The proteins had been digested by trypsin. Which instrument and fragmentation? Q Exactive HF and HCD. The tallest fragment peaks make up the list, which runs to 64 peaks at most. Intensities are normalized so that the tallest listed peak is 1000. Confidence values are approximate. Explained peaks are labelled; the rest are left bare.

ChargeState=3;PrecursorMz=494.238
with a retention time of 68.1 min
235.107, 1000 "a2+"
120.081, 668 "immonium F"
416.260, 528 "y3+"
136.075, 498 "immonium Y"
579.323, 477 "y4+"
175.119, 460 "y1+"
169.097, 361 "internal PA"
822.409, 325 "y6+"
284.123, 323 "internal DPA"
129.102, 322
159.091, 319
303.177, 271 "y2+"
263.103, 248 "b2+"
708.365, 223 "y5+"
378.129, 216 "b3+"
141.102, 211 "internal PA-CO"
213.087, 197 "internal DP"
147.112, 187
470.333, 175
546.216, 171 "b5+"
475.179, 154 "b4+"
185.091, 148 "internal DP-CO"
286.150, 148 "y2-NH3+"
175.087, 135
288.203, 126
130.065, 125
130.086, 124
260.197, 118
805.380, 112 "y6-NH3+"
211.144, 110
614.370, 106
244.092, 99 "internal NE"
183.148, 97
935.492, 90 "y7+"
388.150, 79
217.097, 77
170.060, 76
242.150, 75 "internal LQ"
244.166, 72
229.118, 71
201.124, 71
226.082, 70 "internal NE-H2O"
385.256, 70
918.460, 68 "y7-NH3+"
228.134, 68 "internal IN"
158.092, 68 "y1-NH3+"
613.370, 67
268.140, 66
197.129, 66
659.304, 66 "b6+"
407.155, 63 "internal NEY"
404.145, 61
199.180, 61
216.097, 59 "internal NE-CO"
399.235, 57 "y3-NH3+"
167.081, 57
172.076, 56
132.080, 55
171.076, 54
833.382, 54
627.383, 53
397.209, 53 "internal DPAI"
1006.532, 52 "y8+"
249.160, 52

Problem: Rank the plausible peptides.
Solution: DFDPAINEYLQR (confidence 0.99)

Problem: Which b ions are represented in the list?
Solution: b2, b3, b4, b5 and b6.

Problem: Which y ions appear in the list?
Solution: y1, y2, y3, y4, y5, y6, y7 and y8.